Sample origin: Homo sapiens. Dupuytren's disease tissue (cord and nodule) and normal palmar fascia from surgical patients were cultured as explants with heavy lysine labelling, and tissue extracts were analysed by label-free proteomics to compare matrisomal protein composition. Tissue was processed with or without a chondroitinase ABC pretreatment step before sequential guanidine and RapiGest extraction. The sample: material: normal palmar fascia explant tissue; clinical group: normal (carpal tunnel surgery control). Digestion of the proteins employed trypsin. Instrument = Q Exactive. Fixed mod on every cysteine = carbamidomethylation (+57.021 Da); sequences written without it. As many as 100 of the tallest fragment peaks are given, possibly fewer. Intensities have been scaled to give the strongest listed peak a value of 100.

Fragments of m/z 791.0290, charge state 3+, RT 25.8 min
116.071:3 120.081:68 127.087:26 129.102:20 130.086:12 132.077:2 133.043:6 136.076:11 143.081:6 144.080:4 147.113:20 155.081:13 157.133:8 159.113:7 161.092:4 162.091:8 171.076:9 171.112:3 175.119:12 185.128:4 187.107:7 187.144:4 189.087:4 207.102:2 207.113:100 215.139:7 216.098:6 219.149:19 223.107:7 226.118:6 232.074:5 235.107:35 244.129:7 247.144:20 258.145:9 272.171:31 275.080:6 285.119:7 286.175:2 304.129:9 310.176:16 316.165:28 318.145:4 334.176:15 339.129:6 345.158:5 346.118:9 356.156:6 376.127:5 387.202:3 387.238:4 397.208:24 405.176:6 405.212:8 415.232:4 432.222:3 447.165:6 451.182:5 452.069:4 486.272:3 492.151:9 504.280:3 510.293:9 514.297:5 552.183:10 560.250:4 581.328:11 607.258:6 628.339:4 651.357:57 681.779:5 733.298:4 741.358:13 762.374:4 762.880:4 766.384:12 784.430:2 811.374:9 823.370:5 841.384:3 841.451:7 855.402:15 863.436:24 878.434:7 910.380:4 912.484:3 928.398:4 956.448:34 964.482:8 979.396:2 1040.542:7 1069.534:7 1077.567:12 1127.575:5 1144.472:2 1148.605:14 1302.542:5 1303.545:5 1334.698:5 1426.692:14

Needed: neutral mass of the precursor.
In daltons, 2370.065, from (m/z − 1.00728) × 3.

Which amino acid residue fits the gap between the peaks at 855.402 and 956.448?
The two peaks differ by 101.046; this matches threonine (T), residue mass 101.048.

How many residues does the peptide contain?
21 residues.

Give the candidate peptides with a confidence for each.
SFSTFDKDTDSAITNCALSYK [firm, 99%]

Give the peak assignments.
120.08,F immonium
129.10,y1-H2O
130.09,y1-NH3
133.04,C(cam) immonium
136.08,Y immonium
147.11,y1
207.11,a2
235.11,b2
286.18,internal AIT
304.13,b3-H2O
310.18,y2
345.16,internal CAL
346.12,internal NCA
376.13,internal TNC
397.21,y3
405.18,b4-H2O
447.17,internal TNCA
451.18,internal STFD
510.29,y4
581.33,y5
607.26,b11-H2O^2+
741.36,y6
855.40,y7
928.40,b8
956.45,y8
1069.53,y9
1144.47,b10
1302.54,b12
1303.55,b12 13C
Likely interfering peptide: VFSVAITPDHLEPR (2+, m/z 790.93): y1 175.12, b2 247.14, y2 272.17, b3 334.18, b5 504.28, y4 514.30, y5 651.36, y6 766.38, y7 863.44, y8 964.48, y9 1077.57, y10 1148.61, y12 1334.70